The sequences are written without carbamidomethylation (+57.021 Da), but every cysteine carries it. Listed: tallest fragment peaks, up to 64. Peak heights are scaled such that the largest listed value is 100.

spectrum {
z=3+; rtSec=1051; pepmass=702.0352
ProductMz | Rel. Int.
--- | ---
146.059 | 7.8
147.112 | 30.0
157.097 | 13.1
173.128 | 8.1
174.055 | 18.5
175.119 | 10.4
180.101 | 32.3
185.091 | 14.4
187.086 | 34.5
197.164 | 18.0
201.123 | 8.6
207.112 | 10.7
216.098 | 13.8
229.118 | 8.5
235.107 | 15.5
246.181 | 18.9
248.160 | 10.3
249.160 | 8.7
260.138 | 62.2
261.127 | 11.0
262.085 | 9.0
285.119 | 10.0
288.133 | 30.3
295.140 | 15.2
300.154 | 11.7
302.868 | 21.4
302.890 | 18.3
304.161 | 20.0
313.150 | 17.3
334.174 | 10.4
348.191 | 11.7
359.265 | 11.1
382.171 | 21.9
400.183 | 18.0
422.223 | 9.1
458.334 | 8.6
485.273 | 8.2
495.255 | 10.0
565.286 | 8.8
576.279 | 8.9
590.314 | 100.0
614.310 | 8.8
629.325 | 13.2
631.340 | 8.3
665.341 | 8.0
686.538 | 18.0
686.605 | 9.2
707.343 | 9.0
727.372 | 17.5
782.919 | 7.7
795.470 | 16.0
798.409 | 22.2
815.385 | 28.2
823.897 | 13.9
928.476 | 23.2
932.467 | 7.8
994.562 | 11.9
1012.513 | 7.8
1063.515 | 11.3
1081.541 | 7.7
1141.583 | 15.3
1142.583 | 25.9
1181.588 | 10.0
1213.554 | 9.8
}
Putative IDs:
#1 KIYAVEASTM[+15.9949]AQHAEVLVK, 90%
Modifications: oxidation on M10 | Formula: C93H154N24O29S | Calculated monoisotopic mass: 2103.1034 Da | Intensity explained: 16% | Backbone bonds with an ion: 9 of 18 | Taxon: Mus musculus
Fragment assignments: y1 147.112, y2 246.181, y3 359.265, y4 458.334, y12^2 665.341, y7 795.470, b15-NH3^2 815.385, b15^2 823.897, y9 994.562, y10 1141.583, b11 1181.588

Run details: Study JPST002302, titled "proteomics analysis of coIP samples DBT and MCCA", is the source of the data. Species of origin: Mus musculus. Sample conditions: genotype: wild type; treatment: IgG control pull-down. Digestion: trypsin. Note that the data were acquired on Q Exactive with HCD fragmentation.